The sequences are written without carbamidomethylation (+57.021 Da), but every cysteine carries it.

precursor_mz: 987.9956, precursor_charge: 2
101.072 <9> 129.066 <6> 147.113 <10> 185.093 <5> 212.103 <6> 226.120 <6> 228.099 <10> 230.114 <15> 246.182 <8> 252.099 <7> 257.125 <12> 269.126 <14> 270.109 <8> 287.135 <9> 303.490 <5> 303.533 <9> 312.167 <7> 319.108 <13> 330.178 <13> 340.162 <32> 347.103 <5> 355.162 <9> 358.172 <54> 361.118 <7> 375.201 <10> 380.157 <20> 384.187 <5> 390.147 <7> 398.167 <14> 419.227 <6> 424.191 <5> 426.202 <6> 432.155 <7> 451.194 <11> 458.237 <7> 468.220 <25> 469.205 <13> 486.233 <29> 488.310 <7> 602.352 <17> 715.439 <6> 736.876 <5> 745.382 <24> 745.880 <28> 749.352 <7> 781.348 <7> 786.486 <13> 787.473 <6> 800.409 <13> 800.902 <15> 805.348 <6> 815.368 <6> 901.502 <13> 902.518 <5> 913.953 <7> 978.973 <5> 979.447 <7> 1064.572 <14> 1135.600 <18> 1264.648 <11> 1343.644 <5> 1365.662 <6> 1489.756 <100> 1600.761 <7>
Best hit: GATGAQPQEAYDAINLEVK
Confidence in the match: confident
Modified residues: none; Elemental formula: C85H135N23O31; Calculated mass: 1973.9694 Da; Precursor mass error: +3.7 ppm; Matched intensity: 70%; Bond coverage: 15 of 18; From protein: Flagellar hook-associated protein FlgL (flgL, A0ABT6TWM0); Neutral mass: 1973.977 Da; Order taken from the database: G1-A2, P7-Q8, D12-A13
Assigned peaks: 101.072 (a2) | 129.066 (b2) | 147.113 (y1) | 212.103 (b3-H2O) | 226.120 (internal QP) | 230.114 (b3) | 246.182 (y2) | 257.125 (internal GAQ) | 269.126 (b4-H2O) | 287.135 (b4) | 330.178 (a5) | 340.162 (b5-H2O) | 355.162 (internal PQE) | 358.172 (b5) | 426.202 (internal PQEA) | 458.237 (a6) | 468.220 (b6-H2O) | 469.205 (b6-NH3) | 486.233 (b6) | 488.310 (y4) | 602.352 (y5) | 715.439 (y6) | 736.876 (y13-NH3^2) | 745.382 (y13^2) | 745.880 (y13^2 isotope) | 800.409 (y14-H2O^2) | 800.902 (y14-NH3^2) | 901.502 (y8) | 1064.572 (y9) | 1135.600 (y10) | 1264.648 (y11) | 1489.756 (y13) | 1600.761 (b16)

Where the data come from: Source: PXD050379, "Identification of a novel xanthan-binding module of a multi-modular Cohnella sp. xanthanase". The origin of the sample is Cohnella sp. Recorded for this sample: strain: 56 VKM B-36720; genome: JAZDQE000000000; material: culture supernatant (secretome); extract: in-gel tryptic digest. Enzymatic digestion was performed using trypsin. Spectra were acquired by HCD fragmentation; the instrument was Q Exactive HF.